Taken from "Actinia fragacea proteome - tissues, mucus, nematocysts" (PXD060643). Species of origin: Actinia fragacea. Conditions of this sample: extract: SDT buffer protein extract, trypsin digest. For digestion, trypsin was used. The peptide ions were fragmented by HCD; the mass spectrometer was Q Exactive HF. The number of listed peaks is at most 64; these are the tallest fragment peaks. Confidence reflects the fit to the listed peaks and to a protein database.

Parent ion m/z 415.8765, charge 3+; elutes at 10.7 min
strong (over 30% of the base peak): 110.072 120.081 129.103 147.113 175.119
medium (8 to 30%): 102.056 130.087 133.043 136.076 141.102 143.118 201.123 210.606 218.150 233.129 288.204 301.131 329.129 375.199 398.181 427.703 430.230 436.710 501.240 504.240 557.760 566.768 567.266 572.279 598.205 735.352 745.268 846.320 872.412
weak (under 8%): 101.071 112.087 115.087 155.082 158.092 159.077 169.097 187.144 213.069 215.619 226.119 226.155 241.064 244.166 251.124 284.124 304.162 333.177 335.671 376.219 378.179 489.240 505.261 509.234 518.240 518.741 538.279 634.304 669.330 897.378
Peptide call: IPYHTEEGTAK
Assignment confidence: 0.99
Theoretical neutral mass: 1244.6037 Da
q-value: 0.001
From protein: Sodium/calcium exchanger 1-like (LOC116300535, A0A6P8IEH8)
Fragment matches: 102.06 is immonium E, 110.07 is immonium H, 129.10 is y1-H2O, 130.09 is y1-NH3, 136.08 is immonium Y, 147.11 is y1, 201.12 is y2-NH3, 218.15 is y2, 376.22 is y4, 378.18 is y10(3+), 398.18 is int PYH, 427.70 is y8-H2O(2+), 436.71 is y8(2+), 505.26 is y5, 509.23 is y9-H2O(2+), 518.24 is y9(2+), 518.74 is y9(2+) 13C, 557.76 is y10-H2O(2+), 566.77 is y10(2+), 567.27 is y10(2+) 13C, 634.30 is y6, 735.35 is y7, 872.41 is y8